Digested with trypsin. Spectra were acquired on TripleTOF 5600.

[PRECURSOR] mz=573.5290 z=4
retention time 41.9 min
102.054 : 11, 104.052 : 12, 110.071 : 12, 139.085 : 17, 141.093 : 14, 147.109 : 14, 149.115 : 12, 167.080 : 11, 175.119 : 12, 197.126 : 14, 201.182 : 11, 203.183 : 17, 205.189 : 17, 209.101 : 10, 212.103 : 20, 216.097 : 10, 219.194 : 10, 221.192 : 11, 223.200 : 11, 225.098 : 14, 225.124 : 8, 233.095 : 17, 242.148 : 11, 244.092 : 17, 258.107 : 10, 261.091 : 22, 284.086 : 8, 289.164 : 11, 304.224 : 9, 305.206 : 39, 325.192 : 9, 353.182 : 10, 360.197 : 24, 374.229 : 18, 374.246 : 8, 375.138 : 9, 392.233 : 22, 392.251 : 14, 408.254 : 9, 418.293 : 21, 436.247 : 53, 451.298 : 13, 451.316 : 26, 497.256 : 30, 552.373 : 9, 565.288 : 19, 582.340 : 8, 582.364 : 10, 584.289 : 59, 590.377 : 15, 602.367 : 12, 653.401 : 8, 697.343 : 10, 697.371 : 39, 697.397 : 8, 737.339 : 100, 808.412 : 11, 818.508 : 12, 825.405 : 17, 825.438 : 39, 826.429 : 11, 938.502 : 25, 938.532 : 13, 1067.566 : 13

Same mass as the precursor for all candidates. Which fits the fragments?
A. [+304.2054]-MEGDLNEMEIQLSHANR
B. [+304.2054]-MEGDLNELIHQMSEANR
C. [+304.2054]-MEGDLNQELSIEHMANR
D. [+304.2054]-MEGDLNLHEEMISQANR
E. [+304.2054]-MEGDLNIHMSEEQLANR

A
Matched b and y fragment ions: 12 for A, 6 for B, 6 for C, 6 for D and 6 for E.

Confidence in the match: 0.99
Fragment matches:
immonium E	102.054
immonium M	104.052
immonium H	110.071
y1	175.119
int HA	209.101
int NE-CO	216.097
int SH	225.098
int EM-CO	233.095
int IQ	242.148
int NE	244.092
int EM	261.091
y2	289.164
y3	360.197
a1	408.254
b1	436.247
y4	497.256
b2	565.288
y5	584.289
y6	697.371
b4	737.339
y7-NH3	808.412
y7	825.438
y8	938.502
y9	1067.566